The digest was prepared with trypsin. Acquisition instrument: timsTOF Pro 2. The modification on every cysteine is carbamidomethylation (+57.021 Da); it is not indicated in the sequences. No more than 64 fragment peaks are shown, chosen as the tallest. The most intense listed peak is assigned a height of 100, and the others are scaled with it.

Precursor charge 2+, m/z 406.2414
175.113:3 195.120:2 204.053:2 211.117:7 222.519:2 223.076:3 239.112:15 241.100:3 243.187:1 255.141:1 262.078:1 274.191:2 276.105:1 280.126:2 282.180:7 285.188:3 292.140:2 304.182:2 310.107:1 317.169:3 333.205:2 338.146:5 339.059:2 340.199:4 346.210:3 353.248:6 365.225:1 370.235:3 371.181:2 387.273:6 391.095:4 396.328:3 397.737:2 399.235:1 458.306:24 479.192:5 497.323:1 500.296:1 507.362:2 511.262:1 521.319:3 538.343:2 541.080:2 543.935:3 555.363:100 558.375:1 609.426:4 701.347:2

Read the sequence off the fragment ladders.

The precursor m/z of 406.2414 at charge 2+ translates to a neutral mass of 810.468 Da.

y series (read from the C-terminus; start 19.018, water plus a proton):
y2 274.191: +255.173 = tentatively R + V, order unknown
y3 387.273: +113.082 = L/I
y4 458.306: +71.033 = A
y5 555.363: +97.057 = P
Final y -> MH+: 256.11 = a gap consistent with Q + Q

Sequence with mass gaps: [256.11]PAL[255.173]. Mass does not tell L from I, so L stands for either.

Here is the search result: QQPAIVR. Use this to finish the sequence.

The gap of 256.11 is QQ, calculated 256.117.
The gap of 255.173 is VR, calculated 255.170.
Calculated mass 810.471 Da; observed 810.468 Da.

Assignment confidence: fairly confident
Peak labels: b2-H2O (239.112) | y2 (274.191) | PAI internal (282.180) | y3 (387.273) | precursor-NH3 2+ (397.737) | y4 (458.306) | y5-NH3 (538.343) | y5 (555.363)